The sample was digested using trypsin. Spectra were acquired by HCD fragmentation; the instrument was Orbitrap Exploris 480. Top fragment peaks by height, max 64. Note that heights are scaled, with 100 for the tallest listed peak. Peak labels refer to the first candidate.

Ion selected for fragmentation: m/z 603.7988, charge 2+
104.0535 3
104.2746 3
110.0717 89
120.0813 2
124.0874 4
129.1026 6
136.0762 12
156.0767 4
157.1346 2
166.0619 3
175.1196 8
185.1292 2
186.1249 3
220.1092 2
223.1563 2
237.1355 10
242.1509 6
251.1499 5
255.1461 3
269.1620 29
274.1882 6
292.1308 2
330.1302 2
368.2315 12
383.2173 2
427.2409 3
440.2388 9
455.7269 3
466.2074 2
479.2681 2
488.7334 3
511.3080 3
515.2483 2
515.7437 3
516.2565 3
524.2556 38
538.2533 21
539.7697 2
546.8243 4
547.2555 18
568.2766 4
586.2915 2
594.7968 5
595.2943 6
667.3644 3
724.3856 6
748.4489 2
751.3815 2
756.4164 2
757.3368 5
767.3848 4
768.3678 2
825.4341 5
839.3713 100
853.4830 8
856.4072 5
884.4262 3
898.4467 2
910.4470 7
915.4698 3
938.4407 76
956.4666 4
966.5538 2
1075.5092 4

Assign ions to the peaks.
y2 269.1620; y3 368.2315; y7 915.4698; y8²⁺ 539.7697; y9²⁺ 568.2766; b3 292.1308; b5 595.2943; b7 839.3713; b8 938.4407; b9 1075.5092; b9²⁺ 538.2533; y2-H2O 251.1499; y6-NH3 751.3815; y7-NH3 898.4467; a8 910.4470; precursor-H2O²⁺ 594.7968; VH internal 237.1355; imm(H) 110.0717; imm(F) 120.0813; imm(Y) 136.0762

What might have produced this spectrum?
AGYFREDVHL - confident, 99%

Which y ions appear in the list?
y2, y3, y7, y8 and y9.

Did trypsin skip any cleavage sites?
No cut occurred after R5, so the count is 1.

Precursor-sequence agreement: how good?
Calculated m/z 603.7987 implies an error of +0.1 ppm.